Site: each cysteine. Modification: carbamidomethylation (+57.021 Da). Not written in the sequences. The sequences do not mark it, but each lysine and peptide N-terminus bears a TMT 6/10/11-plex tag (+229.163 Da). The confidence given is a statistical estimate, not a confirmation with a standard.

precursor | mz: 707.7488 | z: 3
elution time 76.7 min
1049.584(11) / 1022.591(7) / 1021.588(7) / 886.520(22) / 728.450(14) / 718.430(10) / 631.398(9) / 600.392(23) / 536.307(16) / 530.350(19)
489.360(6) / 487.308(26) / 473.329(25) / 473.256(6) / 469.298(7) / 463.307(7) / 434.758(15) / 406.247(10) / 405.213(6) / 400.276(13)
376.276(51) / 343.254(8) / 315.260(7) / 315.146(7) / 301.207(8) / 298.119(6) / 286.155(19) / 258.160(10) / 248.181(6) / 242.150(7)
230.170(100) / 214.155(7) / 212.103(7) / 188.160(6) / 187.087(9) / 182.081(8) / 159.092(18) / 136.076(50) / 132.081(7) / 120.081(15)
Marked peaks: y1 +K (376.276) | y2 +P (473.329) | y3 +G (530.350) | y4 +T (631.398) | y5 +S (718.430) | b1 +A (301.207) | b2 +V (400.276) | b3 +S (487.308) | b4 +I (600.392) | b5 +Q (728.450) | b7 +TG (886.520) | b8 +Y (1049.584) | b3-H2O (469.298) | a8 (1021.588) | IQ-CO internal (214.155) | IQ internal (242.150) | imm. Y (136.076) | tag ion (230.170) | a8 M+1 (1022.591)
Peptide call: AVSIQTGYLIQSTGPK, probability 0.99
Modified residues: only the fixed ones; Monoisotopic mass: 2120.2247 Da; Bond coverage: 12 of 15; Species: Mus musculus; Measured neutral mass: 2120.225 Da; Residues the ladder does not order: T6-G7, L9-Q11

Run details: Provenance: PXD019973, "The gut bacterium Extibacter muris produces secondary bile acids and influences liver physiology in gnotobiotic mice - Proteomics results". Taxonomy: Mus musculus. Liver lysed in urea/CHAPS buffer, desalted, TMT-10-plex labelled; nano-UPLC (C18, 150 min gradient) on Q Exactive HF; search against mouse UniProt in ProteomeDiscoverer 2.2. Sample conditions: material: liver. The proteins underwent trypsin digestion. The mass spectrometer was Q Exactive HF.